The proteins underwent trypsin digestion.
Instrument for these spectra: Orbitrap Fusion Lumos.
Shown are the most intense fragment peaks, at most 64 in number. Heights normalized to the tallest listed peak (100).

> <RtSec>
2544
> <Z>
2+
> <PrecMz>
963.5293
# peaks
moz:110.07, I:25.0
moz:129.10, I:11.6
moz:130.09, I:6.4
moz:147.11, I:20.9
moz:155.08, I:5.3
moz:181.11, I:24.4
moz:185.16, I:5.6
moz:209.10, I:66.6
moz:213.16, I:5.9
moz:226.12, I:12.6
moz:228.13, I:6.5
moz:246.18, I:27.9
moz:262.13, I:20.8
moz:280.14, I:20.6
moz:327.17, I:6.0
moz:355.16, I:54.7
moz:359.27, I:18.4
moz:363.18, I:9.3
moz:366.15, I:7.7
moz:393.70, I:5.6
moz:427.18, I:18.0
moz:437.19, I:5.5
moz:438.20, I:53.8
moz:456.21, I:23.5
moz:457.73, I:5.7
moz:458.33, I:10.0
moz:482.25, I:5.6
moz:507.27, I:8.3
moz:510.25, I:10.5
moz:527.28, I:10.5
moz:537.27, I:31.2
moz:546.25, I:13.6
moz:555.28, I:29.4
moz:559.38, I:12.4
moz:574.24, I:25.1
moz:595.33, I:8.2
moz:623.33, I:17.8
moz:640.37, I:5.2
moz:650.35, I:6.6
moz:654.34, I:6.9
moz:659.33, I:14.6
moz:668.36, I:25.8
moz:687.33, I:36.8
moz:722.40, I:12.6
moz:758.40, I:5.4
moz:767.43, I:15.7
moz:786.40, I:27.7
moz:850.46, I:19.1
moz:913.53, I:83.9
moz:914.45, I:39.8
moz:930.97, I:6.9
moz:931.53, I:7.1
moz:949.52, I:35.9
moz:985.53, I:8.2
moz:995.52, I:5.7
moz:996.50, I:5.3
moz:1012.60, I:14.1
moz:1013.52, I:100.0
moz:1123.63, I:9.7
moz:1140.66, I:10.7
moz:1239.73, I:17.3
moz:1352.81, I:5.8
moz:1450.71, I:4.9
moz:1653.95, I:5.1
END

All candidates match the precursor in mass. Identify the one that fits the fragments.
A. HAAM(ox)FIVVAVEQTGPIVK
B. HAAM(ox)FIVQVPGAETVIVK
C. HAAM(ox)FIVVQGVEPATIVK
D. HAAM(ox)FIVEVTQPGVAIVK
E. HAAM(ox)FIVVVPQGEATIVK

(B)

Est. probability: 99%
Peak annotations: 147.11 -> y1; 246.18 -> y2; 359.27 -> y3; 458.33 -> y4; 559.38 -> y5; 913.53 -> y9; 1012.60 -> y10; 1140.66 -> y11; 1239.73 -> y12; 1352.81 -> y13; 209.10 -> b2; 280.14 -> b3; 427.18 -> b4; 574.24 -> b5; 687.33 -> b6; 786.40 -> b7; 914.45 -> b8; 1013.52 -> b9; 507.27 -> b9 2+; 129.10 -> y1-H2O; 130.09 -> y1-NH3; 1123.63 -> y11-NH3; 1653.95 -> y16-CH4SO; 262.13 -> b3-H2O; 363.18 -> b4-CH4SO; 510.25 -> b5-CH4SO; 623.33 -> b6-CH4SO; 722.40 -> b7-CH4SO; 850.46 -> b8-CH4SO; 949.52 -> b9-CH4SO; 995.52 -> b9-H2O; 996.50 -> b9-NH3; 1450.71 -> b14-H2O; 181.11 -> a2; 546.25 -> a5; 659.33 -> a6; 758.40 -> a7; 985.53 -> a9; 931.53 -> parent-CH4SO 2+; 155.08 -> int. PG; 185.16 -> int. IV-CO; 213.16 -> int. IV; 226.12 -> int. PGA; 228.13 -> int. VQ; 355.16 -> int. PGAE; 366.15 -> int. AM(ox)F; 437.19 -> int. AAM(ox)F; 456.21 -> int. PGAET; 555.28 -> int. PGAETV; 110.07 -> imm(H)